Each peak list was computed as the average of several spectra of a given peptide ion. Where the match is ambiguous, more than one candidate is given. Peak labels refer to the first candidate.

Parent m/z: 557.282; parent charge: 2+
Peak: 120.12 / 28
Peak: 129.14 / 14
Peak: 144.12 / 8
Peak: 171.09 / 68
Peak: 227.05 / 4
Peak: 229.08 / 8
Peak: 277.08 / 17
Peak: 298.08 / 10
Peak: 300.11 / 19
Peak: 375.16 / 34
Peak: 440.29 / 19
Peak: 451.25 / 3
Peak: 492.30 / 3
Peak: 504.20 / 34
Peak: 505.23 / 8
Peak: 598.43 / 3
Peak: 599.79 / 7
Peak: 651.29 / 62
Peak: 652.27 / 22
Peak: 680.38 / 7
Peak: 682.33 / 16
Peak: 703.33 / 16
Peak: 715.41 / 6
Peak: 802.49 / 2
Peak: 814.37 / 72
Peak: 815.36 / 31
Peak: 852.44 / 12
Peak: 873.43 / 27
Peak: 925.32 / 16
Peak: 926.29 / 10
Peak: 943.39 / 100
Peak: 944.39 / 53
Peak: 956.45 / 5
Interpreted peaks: imm(F) (120.12), b(2) (171.09), b(3) (300.11), y(3) (375.16), y(4) (504.20), y(4) 13C (505.23), y(5) (651.29), y(5) 13C (652.27), y(6) (814.37), y(6) 13C (815.36), b(7) (852.44), y(7)-H2O (925.32), y(7)-H2O 13C (926.29), y(7) (943.39), y(7) 13C (944.39)
Rank 1: AVEYFELSR (confident)
Mods: none
Matched intensity: 77%

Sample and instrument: The sample derives from Zea mays. Precursors were fragmented using HCD. MS2 resolution: low (0.5 m/z tolerance).